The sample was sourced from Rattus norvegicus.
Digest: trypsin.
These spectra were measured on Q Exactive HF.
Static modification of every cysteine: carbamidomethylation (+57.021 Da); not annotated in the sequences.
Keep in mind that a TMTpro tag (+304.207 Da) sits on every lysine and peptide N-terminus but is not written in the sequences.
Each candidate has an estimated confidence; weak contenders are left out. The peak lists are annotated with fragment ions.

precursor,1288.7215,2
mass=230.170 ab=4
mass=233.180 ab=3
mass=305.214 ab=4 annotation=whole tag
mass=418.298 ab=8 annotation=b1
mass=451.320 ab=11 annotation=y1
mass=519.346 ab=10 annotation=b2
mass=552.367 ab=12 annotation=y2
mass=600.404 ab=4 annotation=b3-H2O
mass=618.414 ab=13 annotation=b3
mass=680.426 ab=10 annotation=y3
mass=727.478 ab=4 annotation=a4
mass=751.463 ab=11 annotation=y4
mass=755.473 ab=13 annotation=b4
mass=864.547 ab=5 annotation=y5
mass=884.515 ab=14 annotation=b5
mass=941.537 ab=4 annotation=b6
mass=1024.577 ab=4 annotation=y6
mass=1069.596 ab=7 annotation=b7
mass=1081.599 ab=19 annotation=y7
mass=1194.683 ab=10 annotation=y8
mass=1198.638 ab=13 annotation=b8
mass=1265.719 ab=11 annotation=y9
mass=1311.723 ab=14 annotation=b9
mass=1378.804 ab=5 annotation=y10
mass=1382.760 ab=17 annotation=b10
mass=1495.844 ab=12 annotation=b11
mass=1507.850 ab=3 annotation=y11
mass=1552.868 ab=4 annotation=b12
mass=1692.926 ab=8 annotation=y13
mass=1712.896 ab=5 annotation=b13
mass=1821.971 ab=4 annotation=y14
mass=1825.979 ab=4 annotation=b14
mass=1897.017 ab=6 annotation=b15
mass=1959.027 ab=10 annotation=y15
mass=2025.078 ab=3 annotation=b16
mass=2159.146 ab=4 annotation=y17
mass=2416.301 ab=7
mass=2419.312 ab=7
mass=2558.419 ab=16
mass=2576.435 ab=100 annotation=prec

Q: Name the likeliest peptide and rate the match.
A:
#1 LTVHEGQELALGCLAQTK	99%

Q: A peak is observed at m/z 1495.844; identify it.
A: Peak at m/z 1495.844, assigned b11: the first 11 residues (LTVHEGQELAL), charge 1+.

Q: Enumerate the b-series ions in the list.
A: b1, b2, b3, b4, b5, b6, b7, b8, b9, b10, b11, b12, b13, b14, b15 and b16.

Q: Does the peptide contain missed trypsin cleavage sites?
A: Missed sites: 0.